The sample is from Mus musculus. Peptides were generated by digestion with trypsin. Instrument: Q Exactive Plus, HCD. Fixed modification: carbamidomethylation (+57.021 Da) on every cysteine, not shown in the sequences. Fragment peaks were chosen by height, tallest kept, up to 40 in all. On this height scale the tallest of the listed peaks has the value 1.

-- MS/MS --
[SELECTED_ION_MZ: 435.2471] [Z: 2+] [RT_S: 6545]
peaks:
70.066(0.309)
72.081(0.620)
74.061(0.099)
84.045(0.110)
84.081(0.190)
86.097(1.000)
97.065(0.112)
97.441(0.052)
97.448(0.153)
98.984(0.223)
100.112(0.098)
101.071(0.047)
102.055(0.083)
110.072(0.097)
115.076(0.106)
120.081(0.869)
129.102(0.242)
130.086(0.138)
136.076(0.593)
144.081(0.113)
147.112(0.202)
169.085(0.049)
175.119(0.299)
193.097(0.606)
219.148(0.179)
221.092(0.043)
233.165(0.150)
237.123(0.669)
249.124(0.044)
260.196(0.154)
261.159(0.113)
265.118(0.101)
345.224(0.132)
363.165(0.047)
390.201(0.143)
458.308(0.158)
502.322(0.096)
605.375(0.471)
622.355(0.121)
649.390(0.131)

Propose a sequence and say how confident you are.
TYFLLGR
Certainty: 98%

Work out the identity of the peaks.
74.061 → a1
86.097 → L/I immonium
120.081 → F immonium
136.076 → Y immonium
175.119 → y1
233.165 → internal FL-CO
237.123 → a2
261.159 → internal FL
265.118 → b2
345.224 → y3
458.308 → y4
605.375 → y5

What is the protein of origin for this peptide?
Adenylate cyclase type 8 (Adcy8, P97490), residues 1165 to 1171.

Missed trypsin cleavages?
Missed sites: 0.